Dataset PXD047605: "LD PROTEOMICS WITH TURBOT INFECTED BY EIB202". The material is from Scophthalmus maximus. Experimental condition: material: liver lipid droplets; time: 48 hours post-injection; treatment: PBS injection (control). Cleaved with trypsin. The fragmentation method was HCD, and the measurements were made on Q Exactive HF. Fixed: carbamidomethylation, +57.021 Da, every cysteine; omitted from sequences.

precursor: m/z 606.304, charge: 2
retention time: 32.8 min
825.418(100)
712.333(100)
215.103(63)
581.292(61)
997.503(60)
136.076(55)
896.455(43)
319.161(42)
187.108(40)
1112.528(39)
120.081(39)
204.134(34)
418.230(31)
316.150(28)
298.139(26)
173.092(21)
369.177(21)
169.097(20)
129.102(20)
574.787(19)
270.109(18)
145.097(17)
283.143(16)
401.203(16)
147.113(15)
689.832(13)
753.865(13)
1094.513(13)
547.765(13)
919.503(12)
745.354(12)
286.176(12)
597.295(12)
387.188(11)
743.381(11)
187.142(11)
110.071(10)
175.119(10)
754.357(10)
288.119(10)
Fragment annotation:
147.113 y1
204.134 y2
319.161 y3
418.230 y4
581.292 y5
712.333 y6
825.418 y7
896.455 y8
997.503 y9
1112.528 y10
215.103 b2
316.150 b3
387.188 b4
129.102 y1-H2O
401.203 y4-NH3
1094.513 y10-H2O
547.765 y10-H2O++
298.139 b3-H2O
369.177 b4-H2O
187.108 a2
597.295 p-H2O++
145.097 internal-TA-CO
173.092 internal-TA
270.109 internal-DTA-H2O
286.176 internal-TAL
288.119 internal-DTA
136.076 imm Y
Possible sequences:
- VDTALMYVDGK	near certain, 99%
Modified residues: none | Molecular formula: C53H86N12O18S | Calculated mass: 1210.5904 Da | Intensity explained: 82% | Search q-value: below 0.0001 | Precursor neutral mass: 1210.593 Da | Residues whose order the peaks leave open: none